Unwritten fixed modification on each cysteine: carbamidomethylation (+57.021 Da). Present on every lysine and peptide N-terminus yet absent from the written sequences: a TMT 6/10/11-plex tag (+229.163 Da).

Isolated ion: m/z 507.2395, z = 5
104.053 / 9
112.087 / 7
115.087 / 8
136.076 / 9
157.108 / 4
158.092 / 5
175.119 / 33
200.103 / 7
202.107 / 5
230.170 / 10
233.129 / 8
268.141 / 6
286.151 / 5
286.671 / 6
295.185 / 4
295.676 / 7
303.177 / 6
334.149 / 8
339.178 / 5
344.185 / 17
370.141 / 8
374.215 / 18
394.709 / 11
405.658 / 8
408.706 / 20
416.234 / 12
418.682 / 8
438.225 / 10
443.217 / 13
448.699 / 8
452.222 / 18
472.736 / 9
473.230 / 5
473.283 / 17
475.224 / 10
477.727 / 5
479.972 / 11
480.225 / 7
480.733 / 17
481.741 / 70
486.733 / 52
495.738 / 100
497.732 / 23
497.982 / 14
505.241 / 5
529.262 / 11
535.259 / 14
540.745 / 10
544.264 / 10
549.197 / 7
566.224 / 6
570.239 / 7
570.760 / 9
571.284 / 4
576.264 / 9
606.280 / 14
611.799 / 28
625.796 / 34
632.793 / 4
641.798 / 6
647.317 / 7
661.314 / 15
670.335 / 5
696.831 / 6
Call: ADRDESSPYAAMLAAQDVAQR + a calcium ion in place of two protons (+37.947 Da) (site open) (prob. 90%)
Protein's organism: Mus musculus
Peak annotations: 104.053 -> imm. M; 112.087 -> imm. R-NH3; 136.076 -> imm. Y; 157.108 -> y1-H2O+; 158.092 -> y1-NH3+; 175.119 -> y1+; 200.103 -> int. AQ; 230.170 -> tag ion; 286.151 -> y2-NH3+; 286.671 -> b3++; 303.177 -> y2+; 344.185 -> b4++; 374.215 -> y3+; 408.706 -> b5++; 416.234 -> b2+; 443.217 -> b6-H2O++; 448.699 -> y8++; 452.222 -> b6++; 473.283 -> y4+; 486.733 -> b7-H2O++; 495.738 -> b7++; 505.241 -> y9++; 535.259 -> b8-H2O++; 544.264 -> b8++; 570.760 -> y10++; 606.280 -> y11++; 625.796 -> b9++; 632.793 -> y12-H2O++; 641.798 -> y12++; 661.314 -> b10++; 670.335 -> b4-NH3+; 696.831 -> b11++

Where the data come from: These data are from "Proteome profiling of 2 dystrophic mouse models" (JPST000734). The biological material was derived from Mus musculus. Conditions of this sample: strain: C57BL/6 background; material: tibialis anterior muscle; health: mixed: healthy and Duchenne muscular dystrophy models; time: 80 weeks of age; multiplexed genotypes: wild type, mdx, mdx52 (3 mice each); fraction: IEF fraction 22. The peptides result from digestion with trypsin. Acquired on Q Exactive with HCD.